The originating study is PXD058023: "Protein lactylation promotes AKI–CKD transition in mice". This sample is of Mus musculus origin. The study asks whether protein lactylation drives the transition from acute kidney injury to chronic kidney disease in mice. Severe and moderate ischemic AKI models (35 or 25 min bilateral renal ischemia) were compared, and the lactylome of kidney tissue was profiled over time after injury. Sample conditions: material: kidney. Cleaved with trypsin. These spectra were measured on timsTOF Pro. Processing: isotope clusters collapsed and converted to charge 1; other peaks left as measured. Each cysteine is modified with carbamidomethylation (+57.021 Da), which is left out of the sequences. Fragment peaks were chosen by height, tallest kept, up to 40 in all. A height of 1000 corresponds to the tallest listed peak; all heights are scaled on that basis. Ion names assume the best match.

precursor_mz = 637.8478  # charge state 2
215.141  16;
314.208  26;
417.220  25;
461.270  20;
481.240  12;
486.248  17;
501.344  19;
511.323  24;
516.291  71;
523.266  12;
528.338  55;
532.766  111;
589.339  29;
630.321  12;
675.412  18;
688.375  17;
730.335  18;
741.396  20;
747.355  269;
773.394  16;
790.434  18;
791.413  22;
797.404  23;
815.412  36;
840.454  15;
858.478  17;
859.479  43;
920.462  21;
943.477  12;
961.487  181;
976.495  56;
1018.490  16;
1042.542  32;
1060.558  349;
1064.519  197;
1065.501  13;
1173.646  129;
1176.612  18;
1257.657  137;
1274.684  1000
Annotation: 417.220 y3, 516.291 y4, 747.355 y6, 961.487 y7, 481.240 y7 2+, 1060.558 y8, 1173.646 y9, 215.141 b2, 314.208 b3, 528.338 b4, 688.375 b5, 858.478 b7, 730.335 y6-NH3, 741.396 b6-H2O, 840.454 b7-H2O, 1274.684 precursor
Top candidate: TIVK(+86.04)CAVNQR - strong
Modified residues: hydroxyisobutyrylation on K4
Matched intensity: 71%
Bonds covered: 7 of 9
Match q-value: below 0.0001
Protein: Splicing factor 3B subunit 3 (Sf3b3, Q921M3)
Protein positions: 543-552
Measured neutral mass: 1273.681 Da
Order taken from the database: N8-R10